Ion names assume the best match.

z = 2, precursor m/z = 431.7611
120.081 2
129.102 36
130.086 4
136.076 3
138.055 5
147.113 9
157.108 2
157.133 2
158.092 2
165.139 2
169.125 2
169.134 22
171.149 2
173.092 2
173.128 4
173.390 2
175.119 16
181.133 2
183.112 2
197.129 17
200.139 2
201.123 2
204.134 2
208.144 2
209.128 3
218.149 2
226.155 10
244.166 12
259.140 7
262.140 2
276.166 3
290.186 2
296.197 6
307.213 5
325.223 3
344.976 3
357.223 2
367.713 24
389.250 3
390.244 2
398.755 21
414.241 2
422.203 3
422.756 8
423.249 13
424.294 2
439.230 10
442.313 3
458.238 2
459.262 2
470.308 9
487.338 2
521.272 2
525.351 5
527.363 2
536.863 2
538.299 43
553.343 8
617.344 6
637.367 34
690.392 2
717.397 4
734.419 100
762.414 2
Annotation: 175.119 y1; 276.166 y2; 439.230 y3; 538.299 y4; 637.367 y5; 734.419 y6; 367.713 y6++; 226.155 b2; 325.223 b3; 424.294 b4; 157.108 y1-H2O; 158.092 y1-NH3; 259.140 y2-NH3; 422.203 y3-NH3; 521.272 y4-NH3; 717.397 y6-NH3; 208.144 b2-H2O; 209.128 b2-NH3; 307.213 b3-H2O; 204.134 b4-NH3++; 422.756 p-H2O++; 423.249 p-NH3++; 169.134 internal-PV-CO; 197.129 internal-PV; 296.197 internal-PVV; 459.262 internal-PVVY; 136.076 immonium Y
ID: KPVVYTR [firm]
Modifications: none
Molecular formula: C40H67N11O10
Monoisotopic mass: 861.5072 Da
Matched intensity: 67%
Backbone bonds with an ion: 6 of 6
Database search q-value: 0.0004
Residues the ladder does not order: none

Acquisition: Label-free metaproteomics of stool microbes from healthy volunteers and ulcerative colitis patients, run in parallel with 16S rRNA sequencing, to find proteins differing between the groups. A subset of samples was also enriched with a biotinylated fluorophosphonate probe to profile active serine hydrolases. Conditions of this sample: organism: human gut microbiota; material: fecal microbes (stool). Proteins were proteolysed with trypsin. Spectra from Orbitrap Fusion, fragmentation method HCD.